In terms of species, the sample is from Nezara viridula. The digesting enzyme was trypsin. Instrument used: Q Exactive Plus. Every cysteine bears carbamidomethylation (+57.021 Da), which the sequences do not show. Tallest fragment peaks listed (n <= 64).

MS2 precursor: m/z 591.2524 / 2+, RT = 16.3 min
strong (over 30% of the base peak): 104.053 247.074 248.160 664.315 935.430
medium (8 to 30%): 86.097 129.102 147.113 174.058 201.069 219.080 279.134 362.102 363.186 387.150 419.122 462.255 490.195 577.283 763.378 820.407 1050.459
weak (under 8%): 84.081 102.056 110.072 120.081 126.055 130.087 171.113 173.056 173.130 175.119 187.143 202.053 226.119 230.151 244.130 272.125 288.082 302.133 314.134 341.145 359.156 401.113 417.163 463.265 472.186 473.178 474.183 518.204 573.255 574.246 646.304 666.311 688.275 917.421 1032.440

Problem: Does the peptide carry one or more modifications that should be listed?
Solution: No modifications to list.

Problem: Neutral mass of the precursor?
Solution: Subtract 1.00728 from the m/z and multiply the result by 2: 1180.490 Da.

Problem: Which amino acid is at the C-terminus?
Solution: K (lysine).

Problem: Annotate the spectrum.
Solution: 147.113 = y1; 248.160 = y2; 363.186 = y3; 462.255 = y4; 577.283 = y5; 664.315 = y6; 763.378 = y7; 820.407 = y8; 935.430 = y9; 1050.459 = y10; 247.074 = b2; 362.102 = b3; 419.122 = b4; 129.102 = y1-H2O; 130.087 = y1-NH3; 230.151 = y2-H2O; 646.304 = y6-H2O; 917.421 = y9-H2O; 1032.440 = y10-H2O; 401.113 = b4-H2O; 219.080 = a2; 173.056 = DG internal; 226.119 = GVS-H2O internal; 244.130 = GVS internal; 272.125 = DGV internal; 288.082 = DDG internal; 302.133 = VSD internal; 359.156 = DGVS internal; 387.150 = DDGV internal; 417.163 = SDVD internal; 84.081 = imm. K-NH3; 104.053 = imm. M

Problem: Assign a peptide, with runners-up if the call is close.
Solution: MDDGVSDVDTK
Chance of being right: 99%

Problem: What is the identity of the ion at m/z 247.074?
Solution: mz=247.074; ion=b2; description=the first 2 residues (MD), charge 1+

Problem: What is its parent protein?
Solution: ATP-binding cassette sub-family F member 1 (NEZAVI_LOCUS10041, A0A9P0MQE3), residues 289 to 299.